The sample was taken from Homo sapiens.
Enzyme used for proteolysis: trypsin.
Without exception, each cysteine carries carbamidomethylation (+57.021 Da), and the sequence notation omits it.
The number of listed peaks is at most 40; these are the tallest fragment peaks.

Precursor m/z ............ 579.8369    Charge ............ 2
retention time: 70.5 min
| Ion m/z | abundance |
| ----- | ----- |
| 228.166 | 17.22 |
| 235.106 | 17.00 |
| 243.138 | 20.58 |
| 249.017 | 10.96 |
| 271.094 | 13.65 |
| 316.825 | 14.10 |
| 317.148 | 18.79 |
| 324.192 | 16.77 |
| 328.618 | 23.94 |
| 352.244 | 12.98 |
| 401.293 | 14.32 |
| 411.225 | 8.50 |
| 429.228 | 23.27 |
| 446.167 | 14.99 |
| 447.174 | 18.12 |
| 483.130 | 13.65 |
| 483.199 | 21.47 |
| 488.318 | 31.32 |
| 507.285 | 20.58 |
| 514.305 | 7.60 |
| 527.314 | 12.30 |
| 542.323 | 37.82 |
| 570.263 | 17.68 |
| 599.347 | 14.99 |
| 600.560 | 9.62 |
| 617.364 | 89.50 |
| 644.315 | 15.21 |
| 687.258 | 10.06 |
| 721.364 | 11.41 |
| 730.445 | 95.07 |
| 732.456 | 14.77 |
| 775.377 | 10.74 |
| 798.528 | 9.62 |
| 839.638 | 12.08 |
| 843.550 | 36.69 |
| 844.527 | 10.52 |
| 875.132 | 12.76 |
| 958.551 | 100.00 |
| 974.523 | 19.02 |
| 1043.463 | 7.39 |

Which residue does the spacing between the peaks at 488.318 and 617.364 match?
A gap of 129.046 fits glutamate (E), residue mass 129.043.

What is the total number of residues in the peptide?
10 residues in total.

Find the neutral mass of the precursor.
Subtract 1.00728 from the m/z and multiply the result by 2: 1157.659 Da.

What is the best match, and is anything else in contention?
  SLDLIESLLR - 99%

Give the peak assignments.
401.293: y3, 411.225: b4-H2O, 429.228: b4, 488.318: y4, 527.314: y9-H2O²⁺, 542.323: b5, 599.347: y5-H2O, 617.364: y5, 730.445: y6, 958.551: y8

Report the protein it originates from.
CCR4-NOT transcription complex subunit 1 (CNOT1, A5YKK6), residues 450 to 459.